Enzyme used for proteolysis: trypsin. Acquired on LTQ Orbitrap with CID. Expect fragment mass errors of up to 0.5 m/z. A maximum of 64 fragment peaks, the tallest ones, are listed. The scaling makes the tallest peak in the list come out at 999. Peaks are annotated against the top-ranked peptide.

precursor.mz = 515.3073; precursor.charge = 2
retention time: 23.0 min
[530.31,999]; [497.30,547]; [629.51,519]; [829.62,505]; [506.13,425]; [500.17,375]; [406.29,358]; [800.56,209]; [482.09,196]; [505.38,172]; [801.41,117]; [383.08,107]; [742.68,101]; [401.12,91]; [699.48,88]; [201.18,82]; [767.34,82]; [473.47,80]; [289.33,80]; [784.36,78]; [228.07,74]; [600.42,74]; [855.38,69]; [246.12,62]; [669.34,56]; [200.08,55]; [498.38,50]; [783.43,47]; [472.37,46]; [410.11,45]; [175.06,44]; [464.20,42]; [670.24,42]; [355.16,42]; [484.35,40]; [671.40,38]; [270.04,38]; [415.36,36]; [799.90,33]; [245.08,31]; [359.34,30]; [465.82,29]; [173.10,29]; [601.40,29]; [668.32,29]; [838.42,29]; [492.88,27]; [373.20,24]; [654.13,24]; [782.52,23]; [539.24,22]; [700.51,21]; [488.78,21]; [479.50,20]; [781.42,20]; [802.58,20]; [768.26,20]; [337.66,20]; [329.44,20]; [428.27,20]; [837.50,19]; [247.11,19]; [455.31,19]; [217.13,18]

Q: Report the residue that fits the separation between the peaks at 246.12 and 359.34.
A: The difference is 113.22, which corresponds to leucine or isoleucine (L/I), residue mass 113.08.

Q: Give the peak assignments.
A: 530.31 y5; 629.51 y6; 829.62 y8; 506.13 p-H2O 2+; 500.17 b5; 383.08 b4-H2O; 742.68 y7; 401.12 b4; 201.18 b2; 767.34 b8-NH3; 473.47 y4; 784.36 b8; 855.38 b9; 246.12 y2; 175.06 y1; 270.04 b3-H2O; 359.34 y3; 173.10 a2; 838.42 b9-NH3; 373.20 a4; 539.24 b6-H2O; 768.26 b8-NH3 13C; 837.50 b9-H2O; 455.31 y4-H2O

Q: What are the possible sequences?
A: VTSLVGNIAR
How sure: 0.99

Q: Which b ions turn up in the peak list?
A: b2, b4, b5, b8 and b9.